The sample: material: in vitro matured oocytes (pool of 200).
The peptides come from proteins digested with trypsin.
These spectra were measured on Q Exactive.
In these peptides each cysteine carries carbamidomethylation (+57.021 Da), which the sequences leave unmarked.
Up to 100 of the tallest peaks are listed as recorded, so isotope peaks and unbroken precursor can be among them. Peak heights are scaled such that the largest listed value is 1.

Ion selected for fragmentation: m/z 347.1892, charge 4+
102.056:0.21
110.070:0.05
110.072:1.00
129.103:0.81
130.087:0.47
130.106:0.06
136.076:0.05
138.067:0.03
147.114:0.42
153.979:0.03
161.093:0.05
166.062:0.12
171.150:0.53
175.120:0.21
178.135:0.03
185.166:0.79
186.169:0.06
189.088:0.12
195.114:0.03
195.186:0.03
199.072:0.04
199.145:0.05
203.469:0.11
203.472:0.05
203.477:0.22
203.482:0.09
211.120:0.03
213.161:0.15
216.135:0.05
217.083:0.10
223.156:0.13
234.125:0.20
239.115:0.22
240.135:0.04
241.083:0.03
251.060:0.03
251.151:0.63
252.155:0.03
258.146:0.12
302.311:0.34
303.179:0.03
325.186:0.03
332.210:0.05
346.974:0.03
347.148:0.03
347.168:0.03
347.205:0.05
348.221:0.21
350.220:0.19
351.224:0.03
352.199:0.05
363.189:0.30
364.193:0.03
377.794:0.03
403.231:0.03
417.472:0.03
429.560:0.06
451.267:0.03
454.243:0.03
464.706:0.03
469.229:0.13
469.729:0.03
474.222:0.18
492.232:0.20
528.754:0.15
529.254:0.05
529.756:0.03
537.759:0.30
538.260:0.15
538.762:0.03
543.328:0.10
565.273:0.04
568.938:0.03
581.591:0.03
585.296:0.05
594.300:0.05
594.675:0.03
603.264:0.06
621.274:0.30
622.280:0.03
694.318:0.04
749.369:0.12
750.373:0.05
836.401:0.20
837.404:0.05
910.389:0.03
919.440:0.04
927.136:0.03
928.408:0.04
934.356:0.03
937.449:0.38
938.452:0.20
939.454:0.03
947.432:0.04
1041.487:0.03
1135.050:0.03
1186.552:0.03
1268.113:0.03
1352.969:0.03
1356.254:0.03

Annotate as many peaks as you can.
y1 +K = 147.114, y3 +SE = 363.189, y4 +E = 492.232, y5 +E = 621.274, y6 +K = 749.369, y7 +S = 836.401, y8 +T = 937.449, y8++ = 469.229, y9++ +H = 537.759, y10++ +L = 594.300, y11+++ +V = 429.560, b2 +VV = 199.145, y1-H2O = 129.103, y1-NH3 = 130.087, y2-H2O = 258.146, y4-H2O = 474.222, y5-H2O = 603.264, y8-H2O = 919.440, y9-H2O++ = 528.754, y10-H2O++ = 585.296, a2 = 171.150, internal TS-CO = 161.093, internal VL-CO = 185.166, internal TS = 189.088, internal ES-H2O = 199.072, internal HT-CO = 211.120, internal VL = 213.161, internal SK = 216.135, internal ES = 217.083, internal LH-CO = 223.156, internal HT = 239.115, internal LH = 251.151, internal VLH = 350.220, internal LHT = 352.199, internal VLHT = 451.267, internal HTSK = 454.243, E immonium = 102.056, H immonium = 110.072, y1-H2O M+1 = 130.106, internal VL-CO M+1 = 186.169, internal LH M+1 = 252.155, internal VLH M+1 = 351.224, y3 M+1 = 364.193, y8++ M+1 = 469.729, y9-H2O++ M+1 = 529.254, y9-H2O++ M+2 = 529.756, y9++ M+1 = 538.260, y9++ M+2 = 538.762, y5 M+1 = 622.280, y6 M+1 = 750.373, y7 M+1 = 837.404, y8 M+1 = 938.452, y8 M+2 = 939.454

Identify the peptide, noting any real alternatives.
{"VVLHTSKEESEK": "99%"}

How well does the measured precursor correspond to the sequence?
The error is +5.7 ppm relative to the theoretical m/z of 347.1872.

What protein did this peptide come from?
Protein-arginine deiminase (PADI6, A0AAA9TGP5), residues 198 to 209.

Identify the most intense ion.
The peak at m/z 110.072 comes from H immonium, that is, the immonium ion of histidine.

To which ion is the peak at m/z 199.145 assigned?
The peak at m/z 199.145 is b2: the first 2 residues (VV), charge 1+.